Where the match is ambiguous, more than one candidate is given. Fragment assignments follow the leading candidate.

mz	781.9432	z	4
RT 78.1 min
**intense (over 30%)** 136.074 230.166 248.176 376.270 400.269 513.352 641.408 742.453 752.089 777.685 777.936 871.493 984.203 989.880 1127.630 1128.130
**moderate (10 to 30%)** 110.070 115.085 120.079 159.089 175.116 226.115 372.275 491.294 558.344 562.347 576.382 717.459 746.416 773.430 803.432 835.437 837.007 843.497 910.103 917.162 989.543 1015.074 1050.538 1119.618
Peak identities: 376.270: y1 +K[TMT6plex]; 491.294: y2 +D; 717.459: y4 +LI; 558.344: y7 2+ +LER; 837.007: y10 2+ +AK[TMT6plex]E; 1015.074: y13 2+ +NNQ; 1127.630: y15 2+ +PQ; 752.089: y15 3+; 400.269: b2 +[TMT6plex]-GL; 513.352: b3 +L; 641.408: b4 +Q; 742.453: b5 +T; 871.493: b6 +E; 803.432: b17 3+; 917.162: b20 3+ +LID; 372.275: a2; 843.497: a6; 777.685: precursor-NH3 4+; 226.115: int PQ; 230.166: whole tag; 777.936: precursor-NH3 4+ 13C; 1128.130: y15 2+ 13C
Interpretation: [TMT6plex]-GLLQTEPQNNQAK[TMT6plex]ELERLIDK[TMT6plex] (secure, 99%)
Modifications: a TMT 6/10/11-plex tag on the N-terminus, a TMT 6/10/11-plex tag on K13 and a TMT 6/10/11-plex tag on K21
Theoretical neutral mass: 3123.7860 Da
Error: -13.5 ppm
Share of listed intensity explained: 71%
Bond coverage: 11 of 20
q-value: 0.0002
Precursor neutral mass: 3123.744 Da

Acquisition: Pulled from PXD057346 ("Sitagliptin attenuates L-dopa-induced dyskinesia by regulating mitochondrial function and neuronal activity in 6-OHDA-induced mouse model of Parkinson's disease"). Sample: Mus musculus. Recorded for this sample: run type: fraction series; material: striatum; mixed conditions: vehicle + L-dopa and sitagliptin + L-dopa; fraction: fraction 09. Digested with trypsin. Mass spectrometer: Orbitrap Exploris 240. Fragmentation method: HCD.